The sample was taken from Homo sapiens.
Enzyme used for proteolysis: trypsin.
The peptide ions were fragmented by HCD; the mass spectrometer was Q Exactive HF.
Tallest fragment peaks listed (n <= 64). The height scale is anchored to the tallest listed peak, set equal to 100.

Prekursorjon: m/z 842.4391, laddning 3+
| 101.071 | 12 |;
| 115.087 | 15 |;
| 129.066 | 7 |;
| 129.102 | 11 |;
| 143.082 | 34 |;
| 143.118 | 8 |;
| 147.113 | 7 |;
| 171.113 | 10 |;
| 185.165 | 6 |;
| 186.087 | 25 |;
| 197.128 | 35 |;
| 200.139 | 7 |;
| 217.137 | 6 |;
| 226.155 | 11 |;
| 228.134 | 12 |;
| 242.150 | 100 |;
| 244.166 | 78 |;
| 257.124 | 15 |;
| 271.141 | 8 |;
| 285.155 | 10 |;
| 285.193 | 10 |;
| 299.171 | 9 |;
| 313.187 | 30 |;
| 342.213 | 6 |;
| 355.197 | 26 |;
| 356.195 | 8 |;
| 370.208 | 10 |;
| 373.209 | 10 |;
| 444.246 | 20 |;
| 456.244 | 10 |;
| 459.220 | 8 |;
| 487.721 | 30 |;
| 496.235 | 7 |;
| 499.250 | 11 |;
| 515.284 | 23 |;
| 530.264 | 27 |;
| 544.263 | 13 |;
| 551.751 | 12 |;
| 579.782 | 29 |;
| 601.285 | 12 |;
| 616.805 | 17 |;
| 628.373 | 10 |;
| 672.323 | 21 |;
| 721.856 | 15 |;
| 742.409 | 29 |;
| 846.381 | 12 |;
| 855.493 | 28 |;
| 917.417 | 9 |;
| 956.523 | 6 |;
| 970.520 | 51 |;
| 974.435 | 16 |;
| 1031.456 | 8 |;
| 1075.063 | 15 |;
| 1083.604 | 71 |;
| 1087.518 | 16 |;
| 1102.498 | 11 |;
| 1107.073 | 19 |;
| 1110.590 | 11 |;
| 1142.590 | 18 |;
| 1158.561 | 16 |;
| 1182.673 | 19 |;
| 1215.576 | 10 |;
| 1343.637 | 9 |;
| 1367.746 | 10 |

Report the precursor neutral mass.
Mass (neutral) 2524.295 Da, computed as (m/z − 1.00728) × 3.

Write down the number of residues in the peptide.
Its length is 25 residues.

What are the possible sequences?
AAVAGEDGRM(ox)IAGQVLDINLAAEPK [99%]

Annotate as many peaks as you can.
101.071 = imm(Q) | 115.087 = a2 | 129.066 = int(AG) | 129.102 = y1-H2O | 143.082 = b2 | 143.118 = int(AV-CO) | 147.113 = y1 | 171.113 = int(AV) | 186.087 = int(GQ) | 200.139 = int(QV-CO) | 226.155 = y2-H2O | 228.134 = int(QV) | 242.150 = b3 | 244.166 = y2 | 257.124 = int(AGQ) | 285.155 = int(GQV) | 285.193 = a4 | 299.171 = int(NLA) | 313.187 = b4 | 342.213 = a5 | 355.197 = y3-H2O | 356.195 = int(AGQV) | 370.208 = b5 | 373.209 = y3 | 444.246 = y4 | 456.244 = int(QVLD) | 487.721 = b10 2+ | 499.250 = b6 | 515.284 = y5 | 544.263 = b11 2+ | 579.782 = b12 2+ | 672.323 = b14 2+ | 721.856 = b15 2+ | 742.409 = y7 | 855.493 = y8 | 956.523 = y18 2+ | 970.520 = y9 | 974.435 = b10 | 1075.063 = y21-CH4SO 2+ | 1083.604 = y10 | 1087.518 = b11 | 1107.073 = y21 2+ | 1110.590 = y22-CH4SO 2+ | 1142.590 = y22 2+ | 1158.561 = b12 | 1182.673 = y11 | 1215.576 = b13 | 1343.637 = b14 | 1367.746 = y13